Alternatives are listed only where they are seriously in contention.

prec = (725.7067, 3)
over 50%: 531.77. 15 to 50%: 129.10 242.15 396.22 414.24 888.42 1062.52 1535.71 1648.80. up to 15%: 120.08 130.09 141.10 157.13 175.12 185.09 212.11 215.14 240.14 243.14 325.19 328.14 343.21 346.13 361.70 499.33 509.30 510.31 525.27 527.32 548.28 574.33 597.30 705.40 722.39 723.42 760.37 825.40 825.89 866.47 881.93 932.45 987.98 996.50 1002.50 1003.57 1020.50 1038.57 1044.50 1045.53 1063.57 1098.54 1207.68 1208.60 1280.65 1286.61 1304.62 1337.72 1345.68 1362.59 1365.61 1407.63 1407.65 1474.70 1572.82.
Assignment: ALQTLIQETDPGADYRIDR (confidence 90%)
Calculated monoisotopic mass: 2174.0968 Da
Intensity explained: 45%
Bonds covered: 7 of 18
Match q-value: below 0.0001
Measured neutral mass: 2174.098 Da
Fragment annotation:
  157.13 a2
  175.12 y1
  242.15 int LQ
  361.70 y5²⁺
  396.22 b4-H2O
  414.24 b4
  509.30 b5-H2O
  527.32 b5
  531.77 y9²⁺
  548.28 int DYRI
  722.39 y5
  1062.52 y9
  1407.65 y12
  1535.71 y13
  1648.80 y14

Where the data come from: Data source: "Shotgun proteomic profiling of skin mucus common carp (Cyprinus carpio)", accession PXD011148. The sample material stems from Cyprinus carpio. The study examines how common carp skin mucus proteins change after exposure to the ciliate parasite Ichthyophthirius multifiliis. Fish were exposed by cohabitation with naturally infected gourami, and their skin mucus was sampled at 1 and 9 days post-exposure, alongside non-exposed controls (3 fish per group). Mucus solubilized in urea/thiourea/CHAPS lysis buffer, sonicated; 1D SDS-PAGE, silver staining, in-gel trypsin digestion; nano-LC on a 25 cm PepMap C18 column, TripleTOF 5600+ with IDA library runs and SWATH quantification. Recorded for this sample: material: skin mucus; treatment: Ichthyophthirius multifiliis exposure by cohabitation; time: 9 days post-exposure; group: exposed 9 days. Enzyme: trypsin. Measured on TripleTOF 5600.